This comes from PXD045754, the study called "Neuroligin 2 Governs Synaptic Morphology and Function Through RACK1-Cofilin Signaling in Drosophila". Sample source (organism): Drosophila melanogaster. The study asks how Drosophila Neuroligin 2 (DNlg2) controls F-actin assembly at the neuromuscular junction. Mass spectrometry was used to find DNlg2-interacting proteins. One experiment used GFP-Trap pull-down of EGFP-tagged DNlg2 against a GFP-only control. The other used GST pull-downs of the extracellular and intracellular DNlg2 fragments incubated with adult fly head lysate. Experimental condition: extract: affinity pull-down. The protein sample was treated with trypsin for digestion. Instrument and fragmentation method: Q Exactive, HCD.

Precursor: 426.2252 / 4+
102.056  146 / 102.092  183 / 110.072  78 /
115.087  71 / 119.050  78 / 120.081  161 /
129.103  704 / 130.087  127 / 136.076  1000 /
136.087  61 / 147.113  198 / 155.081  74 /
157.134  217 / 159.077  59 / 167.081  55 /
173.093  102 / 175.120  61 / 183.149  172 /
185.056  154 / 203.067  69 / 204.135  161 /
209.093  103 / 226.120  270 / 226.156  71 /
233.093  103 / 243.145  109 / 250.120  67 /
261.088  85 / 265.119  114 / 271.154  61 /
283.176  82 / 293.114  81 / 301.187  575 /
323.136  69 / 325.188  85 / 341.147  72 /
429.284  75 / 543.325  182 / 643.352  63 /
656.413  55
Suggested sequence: DDKPINYEAINKPGK (probable, 90%)
Precursor error: -1.0 ppm
Bonds covered: 6 of 14
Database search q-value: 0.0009
Protein: Protein Obscurin (Obsc, A8DYP0)
Position in protein: 2149-2163
Protein's organism: Drosophila melanogaster
Observed mass: 1700.872 Da
Residues whose order the peaks leave open: D1-A9
Ion assignments: imm(E) = 102.056, y1-18 = 129.103, y1-17 = 130.087, imm(Y) = 136.076, y1 = 147.113, PG internal = 155.081, a2 = 203.067, y2 = 204.135, KP internal = 226.156, NK internal = 243.145, YE-28 internal = 265.119, y3-18 = 283.176, YE internal = 293.114, y3 = 301.187, PIN internal = 325.188, b3-18 = 341.147, y4 = 429.284, y5 = 543.325, y6 = 656.413